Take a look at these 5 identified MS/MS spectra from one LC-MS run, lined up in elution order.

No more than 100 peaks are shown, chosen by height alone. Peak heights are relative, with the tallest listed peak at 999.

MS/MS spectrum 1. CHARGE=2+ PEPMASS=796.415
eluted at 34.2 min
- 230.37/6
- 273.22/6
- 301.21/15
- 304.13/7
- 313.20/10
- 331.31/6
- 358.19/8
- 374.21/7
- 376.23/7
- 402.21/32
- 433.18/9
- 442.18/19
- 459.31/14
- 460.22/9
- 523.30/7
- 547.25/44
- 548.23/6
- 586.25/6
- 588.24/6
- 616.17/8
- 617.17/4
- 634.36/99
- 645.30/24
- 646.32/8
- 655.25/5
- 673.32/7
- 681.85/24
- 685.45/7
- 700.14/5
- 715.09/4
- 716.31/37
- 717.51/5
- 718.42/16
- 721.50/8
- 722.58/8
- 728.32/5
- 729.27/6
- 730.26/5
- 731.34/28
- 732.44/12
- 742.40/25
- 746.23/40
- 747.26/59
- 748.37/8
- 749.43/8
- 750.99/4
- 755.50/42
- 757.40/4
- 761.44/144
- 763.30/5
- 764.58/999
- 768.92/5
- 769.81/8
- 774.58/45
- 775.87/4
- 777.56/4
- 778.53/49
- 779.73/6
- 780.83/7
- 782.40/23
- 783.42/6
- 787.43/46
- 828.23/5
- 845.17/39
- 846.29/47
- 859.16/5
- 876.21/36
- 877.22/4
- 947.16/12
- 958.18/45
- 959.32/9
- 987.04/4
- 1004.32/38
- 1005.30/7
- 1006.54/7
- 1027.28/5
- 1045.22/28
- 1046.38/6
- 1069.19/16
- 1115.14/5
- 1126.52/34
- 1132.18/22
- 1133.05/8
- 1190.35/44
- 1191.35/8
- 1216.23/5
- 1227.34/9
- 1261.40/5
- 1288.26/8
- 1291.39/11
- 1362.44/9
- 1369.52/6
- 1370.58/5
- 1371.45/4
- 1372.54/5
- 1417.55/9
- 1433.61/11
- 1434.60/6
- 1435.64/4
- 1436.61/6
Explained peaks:
- y3-H2O, 634.36
- y5, 846.29
- precursor-H2O^2, 787.43
- y7^2, 547.25
- y8, 1190.35
- b5, 746.23
- b2, 402.21
- y4-H2O, 731.34
- y4-H2O 13C, 732.44
- y8 13C, 1191.35
Proposed sequence: [TMT6plex]-ATPSC[Carbamidomethyl]PPEM[Oxidation]K[TMT6plex]
Reliability: very likely, 90%
Lower-ranked matches: none
Measured neutral mass: 1590.815 Da

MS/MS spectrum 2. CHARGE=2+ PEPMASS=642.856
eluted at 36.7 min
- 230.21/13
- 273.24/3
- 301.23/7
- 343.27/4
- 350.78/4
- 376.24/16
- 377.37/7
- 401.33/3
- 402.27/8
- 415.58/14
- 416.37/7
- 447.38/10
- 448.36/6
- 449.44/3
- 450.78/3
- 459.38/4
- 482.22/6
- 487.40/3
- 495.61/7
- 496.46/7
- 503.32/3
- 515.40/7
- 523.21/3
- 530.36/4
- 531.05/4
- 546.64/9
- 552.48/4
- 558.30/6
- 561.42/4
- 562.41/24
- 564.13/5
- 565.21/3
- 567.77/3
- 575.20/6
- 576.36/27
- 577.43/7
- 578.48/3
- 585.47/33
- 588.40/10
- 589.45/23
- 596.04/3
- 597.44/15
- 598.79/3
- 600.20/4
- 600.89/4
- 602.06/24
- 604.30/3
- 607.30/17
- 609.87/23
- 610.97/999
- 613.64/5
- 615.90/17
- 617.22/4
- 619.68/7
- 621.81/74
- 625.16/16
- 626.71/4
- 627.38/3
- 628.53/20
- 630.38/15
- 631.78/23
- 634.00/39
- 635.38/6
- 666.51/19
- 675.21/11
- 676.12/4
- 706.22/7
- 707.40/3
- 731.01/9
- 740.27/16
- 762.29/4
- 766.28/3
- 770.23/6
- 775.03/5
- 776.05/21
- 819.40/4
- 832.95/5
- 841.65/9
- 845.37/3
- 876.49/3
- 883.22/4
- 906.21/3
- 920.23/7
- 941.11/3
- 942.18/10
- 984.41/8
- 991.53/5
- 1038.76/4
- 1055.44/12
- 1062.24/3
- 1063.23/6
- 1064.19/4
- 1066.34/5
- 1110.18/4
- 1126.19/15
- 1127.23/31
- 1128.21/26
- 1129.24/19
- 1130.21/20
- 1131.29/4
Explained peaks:
- precursor-H2O^2, 634.00
Proposed sequence: [TMT6plex]-ATLC[Carbamidomethyl]SM[Oxidation]K[TMT6plex]
Reliability: very likely, 90%
Lower-ranked matches: none
Measured neutral mass: 1283.697 Da

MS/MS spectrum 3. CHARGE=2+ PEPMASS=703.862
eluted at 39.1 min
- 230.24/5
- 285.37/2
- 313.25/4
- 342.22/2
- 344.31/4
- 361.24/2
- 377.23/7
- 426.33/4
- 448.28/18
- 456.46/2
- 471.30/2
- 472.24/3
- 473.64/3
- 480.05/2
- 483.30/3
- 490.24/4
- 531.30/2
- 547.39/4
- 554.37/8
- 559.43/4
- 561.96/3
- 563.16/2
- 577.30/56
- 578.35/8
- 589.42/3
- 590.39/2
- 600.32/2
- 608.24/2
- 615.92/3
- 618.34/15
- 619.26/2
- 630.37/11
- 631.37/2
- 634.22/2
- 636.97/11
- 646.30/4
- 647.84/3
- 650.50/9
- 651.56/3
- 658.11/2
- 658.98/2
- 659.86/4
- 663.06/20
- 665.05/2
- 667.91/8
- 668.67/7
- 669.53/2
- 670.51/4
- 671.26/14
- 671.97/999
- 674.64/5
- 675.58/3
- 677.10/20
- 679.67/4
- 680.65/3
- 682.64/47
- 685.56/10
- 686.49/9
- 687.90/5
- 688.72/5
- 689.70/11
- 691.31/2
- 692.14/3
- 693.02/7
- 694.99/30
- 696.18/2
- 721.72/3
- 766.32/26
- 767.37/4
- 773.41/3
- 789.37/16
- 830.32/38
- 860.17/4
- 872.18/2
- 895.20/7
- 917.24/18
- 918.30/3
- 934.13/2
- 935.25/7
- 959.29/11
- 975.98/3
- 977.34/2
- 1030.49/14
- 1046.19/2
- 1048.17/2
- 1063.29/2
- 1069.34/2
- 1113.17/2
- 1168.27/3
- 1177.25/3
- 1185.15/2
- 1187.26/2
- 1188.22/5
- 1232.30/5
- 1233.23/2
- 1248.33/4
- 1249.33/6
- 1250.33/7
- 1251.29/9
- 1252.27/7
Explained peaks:
- y5, 577.30
- b6, 830.32
- precursor-H2O^2, 694.99
- y5 13C, 578.35
Proposed sequence: [TMT6plex]-M[Oxidation]LGAPDESSVR
Reliability: very likely, 90%
Lower-ranked matches: none
Measured neutral mass: 1405.709 Da

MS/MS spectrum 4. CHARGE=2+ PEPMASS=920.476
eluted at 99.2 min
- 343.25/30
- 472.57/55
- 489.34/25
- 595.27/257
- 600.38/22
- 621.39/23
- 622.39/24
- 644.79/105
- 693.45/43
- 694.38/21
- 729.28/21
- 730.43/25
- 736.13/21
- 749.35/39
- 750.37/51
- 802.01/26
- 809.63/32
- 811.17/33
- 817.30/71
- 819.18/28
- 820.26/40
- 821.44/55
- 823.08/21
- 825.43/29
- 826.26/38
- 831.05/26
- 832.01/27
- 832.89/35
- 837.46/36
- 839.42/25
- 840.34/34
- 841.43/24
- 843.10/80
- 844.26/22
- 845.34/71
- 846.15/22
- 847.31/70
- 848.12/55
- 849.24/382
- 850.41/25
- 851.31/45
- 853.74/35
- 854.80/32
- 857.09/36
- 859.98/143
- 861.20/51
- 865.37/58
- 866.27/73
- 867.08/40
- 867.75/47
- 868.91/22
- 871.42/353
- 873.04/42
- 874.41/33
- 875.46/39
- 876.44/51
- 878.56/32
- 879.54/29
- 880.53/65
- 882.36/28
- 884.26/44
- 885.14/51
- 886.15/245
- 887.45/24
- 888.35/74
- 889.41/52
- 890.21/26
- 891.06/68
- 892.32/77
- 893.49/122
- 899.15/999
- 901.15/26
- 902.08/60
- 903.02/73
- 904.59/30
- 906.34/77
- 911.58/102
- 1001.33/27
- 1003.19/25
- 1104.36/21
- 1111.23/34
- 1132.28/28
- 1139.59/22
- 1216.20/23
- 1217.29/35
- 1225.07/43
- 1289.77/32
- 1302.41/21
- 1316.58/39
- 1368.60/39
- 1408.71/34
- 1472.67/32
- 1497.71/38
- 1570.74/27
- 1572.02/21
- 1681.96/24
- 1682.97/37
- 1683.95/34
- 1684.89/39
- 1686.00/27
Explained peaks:
- precursor-H2O^2, 911.58
- b9, 1316.58
- y11, 1368.60
- y12, 1497.71
- y7, 837.46
- b1, 343.25
- b5-H2O, 825.43
- b3, 600.38
- b4, 729.28
Proposed sequence: [TMT6plex]-LEQENC[Carbamidomethyl]TLVTTFR
Reliability: very likely, 90%
Lower-ranked matches: none
Measured neutral mass: 1838.937 Da

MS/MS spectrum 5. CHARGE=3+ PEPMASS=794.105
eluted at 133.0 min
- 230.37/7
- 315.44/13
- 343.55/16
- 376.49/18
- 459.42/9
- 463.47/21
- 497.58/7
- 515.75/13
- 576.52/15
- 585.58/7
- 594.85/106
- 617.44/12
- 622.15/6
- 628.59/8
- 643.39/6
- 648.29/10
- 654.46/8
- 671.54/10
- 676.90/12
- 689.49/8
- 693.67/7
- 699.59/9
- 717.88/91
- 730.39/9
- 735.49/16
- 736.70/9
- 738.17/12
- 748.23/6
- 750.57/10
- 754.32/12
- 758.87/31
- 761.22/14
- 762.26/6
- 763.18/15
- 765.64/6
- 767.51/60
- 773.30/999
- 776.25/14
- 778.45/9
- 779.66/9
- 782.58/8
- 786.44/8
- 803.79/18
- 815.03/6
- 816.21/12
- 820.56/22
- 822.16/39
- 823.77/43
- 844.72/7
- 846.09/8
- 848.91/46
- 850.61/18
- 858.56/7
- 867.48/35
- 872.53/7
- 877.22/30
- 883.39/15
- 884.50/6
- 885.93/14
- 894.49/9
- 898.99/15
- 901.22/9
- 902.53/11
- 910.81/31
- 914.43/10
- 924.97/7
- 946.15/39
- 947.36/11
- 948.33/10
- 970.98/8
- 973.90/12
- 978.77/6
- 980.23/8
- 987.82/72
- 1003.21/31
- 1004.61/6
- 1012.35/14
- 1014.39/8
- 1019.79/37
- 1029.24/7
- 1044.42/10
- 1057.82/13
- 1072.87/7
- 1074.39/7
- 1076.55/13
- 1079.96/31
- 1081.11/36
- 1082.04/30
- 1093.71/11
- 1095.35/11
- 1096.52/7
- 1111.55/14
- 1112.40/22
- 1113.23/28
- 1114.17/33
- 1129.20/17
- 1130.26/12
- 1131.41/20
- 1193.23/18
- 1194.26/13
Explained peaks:
- y9^2, 594.85
- y11^2, 717.88
- y16^2, 946.15
- y17^2, 1019.79
- b17^2, 1003.21
- y15^2, 910.81
Proposed sequence: [TMT6plex]-IM[Oxidation]ASSPDMDLATVSALRK[TMT6plex]
Reliability: near certain, 99%
Lower-ranked matches: none
Measured neutral mass: 2379.293 Da

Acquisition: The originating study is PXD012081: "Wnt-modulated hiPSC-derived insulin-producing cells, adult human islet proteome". The sample was sourced from Homo sapiens. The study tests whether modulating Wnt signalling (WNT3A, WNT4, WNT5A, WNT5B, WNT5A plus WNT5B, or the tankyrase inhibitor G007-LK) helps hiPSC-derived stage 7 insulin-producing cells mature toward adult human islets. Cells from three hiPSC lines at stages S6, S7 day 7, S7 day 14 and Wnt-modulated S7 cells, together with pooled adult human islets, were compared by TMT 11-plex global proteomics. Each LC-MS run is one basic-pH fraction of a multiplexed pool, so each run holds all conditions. Experimental condition: run type: fraction series; material: hiPSC-derived pancreatic endocrine cells and adult pancreatic islets (mixed in TMT pool); extract: basic pH reversed-phase peptide fraction. The sample was digested using trypsin. MS/MS on Orbitrap Fusion, fragmentation by CID. The fragment scans are low resolution (about ±0.5 m/z).